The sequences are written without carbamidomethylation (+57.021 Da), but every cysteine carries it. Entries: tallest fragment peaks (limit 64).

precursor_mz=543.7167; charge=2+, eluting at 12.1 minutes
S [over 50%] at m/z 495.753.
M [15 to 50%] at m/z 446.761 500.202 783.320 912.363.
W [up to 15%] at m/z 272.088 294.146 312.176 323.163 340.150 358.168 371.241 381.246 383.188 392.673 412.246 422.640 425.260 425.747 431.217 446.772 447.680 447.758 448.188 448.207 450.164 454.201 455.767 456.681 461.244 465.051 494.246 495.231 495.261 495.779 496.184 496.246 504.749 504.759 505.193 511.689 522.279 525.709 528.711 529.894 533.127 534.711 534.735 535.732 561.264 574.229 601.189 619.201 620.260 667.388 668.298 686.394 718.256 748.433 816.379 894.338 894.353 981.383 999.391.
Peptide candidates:
* SSEDY(+79.97)IHR, probability 99%
Matched intensity: 28% | Bonds covered: 6 of 7 | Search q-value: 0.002 | Protein: Probable ATP-dependent RNA helicase DDX5 (DDX5, P17844) | Protein positions: 421-428 | Precursor neutral mass: 1085.419 Da | Cleavage: one end was not made by the enzyme | Order not fixed by the main ion series: H7-R8
What each peak is:
mz,ion
312.176,y2
425.260,y3
668.298,y4
783.320,y5
912.363,y6
456.681,y6(2+)
999.391,y7
500.202,y7(2+)
894.353,y6-H2O
447.680,y6-H2O(2+)
981.383,y7-H2O
534.711,precursor-H2O(2+)
601.189,EDY(+79.97)I internal

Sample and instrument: The sample material stems from Homo sapiens. Sample conditions: strain: HEK293T; material: cell lysate; extract: TiO2 phosphopeptide enrichment. For digestion, trypsin was used.